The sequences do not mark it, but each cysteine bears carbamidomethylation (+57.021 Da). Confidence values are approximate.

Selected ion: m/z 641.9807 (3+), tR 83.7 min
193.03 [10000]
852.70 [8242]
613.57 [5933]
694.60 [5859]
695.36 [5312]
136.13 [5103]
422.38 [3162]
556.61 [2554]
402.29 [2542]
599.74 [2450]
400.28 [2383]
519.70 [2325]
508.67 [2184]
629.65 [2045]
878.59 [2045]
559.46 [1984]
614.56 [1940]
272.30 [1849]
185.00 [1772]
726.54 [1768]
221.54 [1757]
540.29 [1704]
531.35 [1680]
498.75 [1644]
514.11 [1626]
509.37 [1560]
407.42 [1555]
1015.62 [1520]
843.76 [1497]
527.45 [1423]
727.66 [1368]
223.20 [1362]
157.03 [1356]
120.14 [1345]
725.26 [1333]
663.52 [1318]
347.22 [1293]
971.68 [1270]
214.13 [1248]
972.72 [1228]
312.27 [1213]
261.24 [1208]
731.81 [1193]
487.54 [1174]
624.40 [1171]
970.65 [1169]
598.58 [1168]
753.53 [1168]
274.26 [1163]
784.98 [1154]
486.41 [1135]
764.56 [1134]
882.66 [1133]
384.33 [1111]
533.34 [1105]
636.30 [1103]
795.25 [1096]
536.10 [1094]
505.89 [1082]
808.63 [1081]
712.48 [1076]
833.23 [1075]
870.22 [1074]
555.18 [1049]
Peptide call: GYDSLMLEHALYEGLGR
Conf.: 99%
Lower-ranked matches: none
Mods: none; Calculated mass: 1922.9196 Da; Intensity explained: 36%; Backbone bonds with an ion: 9 of 16; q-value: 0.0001; From protein: Tellurite resistance TerB family protein (BK022_18225, A0A1S1P2N6); Protein's organism: Methylorubrum extorquens; Observed mass: 1922.920 Da
Labelled peaks: 136.13: Y immonium; 193.03: a2; 384.33: y4-H2O; 402.29: y4; 508.67: y9^2+; 531.35: y5; 559.46: b10^2+; 629.65: y11^2+; 636.30: p-H2O^3+; 694.60: y6; 795.25: y14^2+; 852.70: y15^2+; 878.59: y8; 1015.62: y9

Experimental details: The biological material was derived from Methylorubrum extorquens PA1. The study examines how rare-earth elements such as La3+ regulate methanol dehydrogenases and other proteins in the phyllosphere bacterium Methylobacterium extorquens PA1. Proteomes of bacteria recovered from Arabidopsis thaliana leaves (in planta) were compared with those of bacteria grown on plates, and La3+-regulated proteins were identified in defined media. Recorded for this sample: strain: PA1; material: bacterial cells. The enzyme used for digestion was trypsin. Instrument used: Orbitrap Fusion. Fragmentation used: HCD. Fragment masses are of low resolution, good to about 0.5 m/z.